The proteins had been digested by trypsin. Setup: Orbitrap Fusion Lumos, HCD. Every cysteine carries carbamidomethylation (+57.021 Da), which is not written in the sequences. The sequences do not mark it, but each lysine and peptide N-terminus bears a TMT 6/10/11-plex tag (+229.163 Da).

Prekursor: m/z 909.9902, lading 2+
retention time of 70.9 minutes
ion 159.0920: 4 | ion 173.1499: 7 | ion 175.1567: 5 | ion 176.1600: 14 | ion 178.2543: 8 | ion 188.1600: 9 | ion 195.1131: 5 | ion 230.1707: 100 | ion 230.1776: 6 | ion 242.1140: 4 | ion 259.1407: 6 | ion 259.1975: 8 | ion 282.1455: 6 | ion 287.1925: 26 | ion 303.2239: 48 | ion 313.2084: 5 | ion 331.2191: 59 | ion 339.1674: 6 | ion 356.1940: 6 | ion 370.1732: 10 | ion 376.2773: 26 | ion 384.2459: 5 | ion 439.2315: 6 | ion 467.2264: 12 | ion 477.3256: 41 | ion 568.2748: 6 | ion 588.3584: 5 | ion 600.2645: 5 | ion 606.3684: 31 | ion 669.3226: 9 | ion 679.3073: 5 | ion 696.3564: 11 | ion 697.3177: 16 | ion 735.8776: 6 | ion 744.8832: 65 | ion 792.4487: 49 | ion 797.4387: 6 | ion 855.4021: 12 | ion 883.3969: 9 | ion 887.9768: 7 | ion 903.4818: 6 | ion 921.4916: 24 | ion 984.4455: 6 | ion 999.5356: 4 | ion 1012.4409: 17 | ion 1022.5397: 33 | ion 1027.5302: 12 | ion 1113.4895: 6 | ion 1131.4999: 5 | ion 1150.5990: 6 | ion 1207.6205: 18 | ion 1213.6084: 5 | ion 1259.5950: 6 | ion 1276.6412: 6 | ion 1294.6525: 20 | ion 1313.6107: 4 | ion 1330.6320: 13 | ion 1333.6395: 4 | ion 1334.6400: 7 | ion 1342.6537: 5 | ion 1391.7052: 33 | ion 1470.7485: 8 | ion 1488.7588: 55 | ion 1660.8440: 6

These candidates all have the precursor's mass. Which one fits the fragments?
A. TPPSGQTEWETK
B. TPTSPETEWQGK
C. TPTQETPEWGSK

Option A: TPPSGQTEWETK.

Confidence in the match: firm
Annotation: y1 +K = 376.28, y2 +T = 477.33, y3 +E = 606.37, y4 +W = 792.45, y5 +E = 921.49, y6 +T = 1022.54, y7 +Q = 1150.60, y8 +G = 1207.62, y9 +S = 1294.65, y10 +P = 1391.71, y10²⁺ = 696.36, y11 +P = 1488.76, y11²⁺ = 744.88, b1 +T = 331.22, b6 = 797.44, b8 +TE = 1027.53, b9 +W = 1213.61, b10 +E = 1342.65, y3-H2O = 588.36, y5-H2O = 903.48, y9-H2O = 1276.64, y11-H2O = 1470.75, y11-H2O²⁺ = 735.88, a1 = 303.22, a8 = 999.54, internal PP = 195.11, internal PSG = 242.11, internal PPS = 282.15, internal PPSG = 339.17, internal PSGQ = 370.17, internal PPSGQ = 467.23, internal PPSGQT = 568.27, internal PSGQTE = 600.26, imm W = 159.09, cleaved tag = 230.17